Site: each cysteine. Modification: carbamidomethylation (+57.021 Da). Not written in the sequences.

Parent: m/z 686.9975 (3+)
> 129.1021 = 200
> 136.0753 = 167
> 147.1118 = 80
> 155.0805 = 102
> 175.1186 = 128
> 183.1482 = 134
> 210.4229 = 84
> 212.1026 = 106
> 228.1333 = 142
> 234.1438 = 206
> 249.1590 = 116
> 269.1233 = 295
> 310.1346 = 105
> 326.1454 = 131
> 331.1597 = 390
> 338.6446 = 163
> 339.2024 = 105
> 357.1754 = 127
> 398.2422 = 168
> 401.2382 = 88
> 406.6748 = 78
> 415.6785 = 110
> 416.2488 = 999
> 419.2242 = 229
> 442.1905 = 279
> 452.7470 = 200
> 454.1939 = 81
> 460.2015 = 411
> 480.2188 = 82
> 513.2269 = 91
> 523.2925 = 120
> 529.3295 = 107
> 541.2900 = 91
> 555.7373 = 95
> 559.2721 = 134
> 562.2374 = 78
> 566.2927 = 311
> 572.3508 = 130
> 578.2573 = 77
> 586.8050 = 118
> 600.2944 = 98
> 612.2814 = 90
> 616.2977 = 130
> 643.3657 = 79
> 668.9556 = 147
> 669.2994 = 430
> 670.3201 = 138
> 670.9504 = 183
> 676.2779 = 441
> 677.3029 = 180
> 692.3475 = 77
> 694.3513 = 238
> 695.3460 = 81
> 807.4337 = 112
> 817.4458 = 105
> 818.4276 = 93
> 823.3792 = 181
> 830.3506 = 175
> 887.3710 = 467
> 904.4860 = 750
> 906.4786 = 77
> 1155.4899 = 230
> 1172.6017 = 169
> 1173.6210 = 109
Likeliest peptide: RSGGGM(+15.99)GGPGGPGNPLQFGQSK, firm, 99%
Modified residues: oxidation on M6 | Molecular formula: C85H135N29O29S | Share of listed intensity explained: 48% | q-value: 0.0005 | Order not fixed by the main ion series: R1-M6, P9-G10, P12-N14, G19-Q20
Ions assigned:
> 129.1021 = 200 <y1-H2O>
> 136.0753 = 167 <none>
> 147.1118 = 80 <y1>
> 155.0805 = 102 <none>
> 175.1186 = 128 <none>
> 183.1482 = 134 <none>
> 210.4229 = 84 <none>
> 212.1026 = 106 <int GGP>
> 228.1333 = 142 <none>
> 234.1438 = 206 <y2>
> 249.1590 = 116 <none>
> 269.1233 = 295 <int PGN>
> 310.1346 = 105 <b7^2>
> 326.1454 = 131 <int GPGN>
> 331.1597 = 390 <none>
> 338.6446 = 163 <b8^2>
> 339.2024 = 105 <int PLQ>
> 357.1754 = 127 <none>
> 398.2422 = 168 <none>
> 401.2382 = 88 <none>
> 406.6748 = 78 <b10-H2O^2>
> 415.6785 = 110 <b10^2>
> 416.2488 = 999 <none>
> 419.2242 = 229 <y4>
> 442.1905 = 279 <none>
> 452.7470 = 200 <y8^2>
> 454.1939 = 81 <none>
> 460.2015 = 411 <none>
> 480.2188 = 82 <int PGGPGN>
> 513.2269 = 91 <none>
> 523.2925 = 120 <none>
> 529.3295 = 107 <none>
> 541.2900 = 91 <none>
> 555.7373 = 95 <none>
> 559.2721 = 134 <none>
> 562.2374 = 78 <b6>
> 566.2927 = 311 <y5>
> 572.3508 = 130 <none>
> 578.2573 = 77 <b14^2>
> 586.8050 = 118 <y11^2>
> 600.2944 = 98 <none>
> 612.2814 = 90 <b8-CH4SO>
> 616.2977 = 130 <none>
> 643.3657 = 79 <none>
> 668.9556 = 147 <none>
> 669.2994 = 430 <none>
> 670.3201 = 138 <none>
> 670.9504 = 183 <none>
> 676.2779 = 441 <b8>
> 677.3029 = 180 <none>
> 692.3475 = 77 <y14^2>
> 694.3513 = 238 <y6>
> 695.3460 = 81 <none>
> 807.4337 = 112 <y7>
> 817.4458 = 105 <none>
> 818.4276 = 93 <none>
> 823.3792 = 181 <b11-CH4SO>
> 830.3506 = 175 <b10>
> 887.3710 = 467 <b11>
> 904.4860 = 750 <y8>
> 906.4786 = 77 <none>
> 1155.4899 = 230 <b14>
> 1172.6017 = 169 <y11>
> 1173.6210 = 109 <none>

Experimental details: Source species: Arabidopsis thaliana. Conditions of this sample: strain: Col-0; genotype: wild type; material: thylakoid grana fraction. Enzyme: trypsin. Fragmentation by HCD; spectra measured on Q Exactive.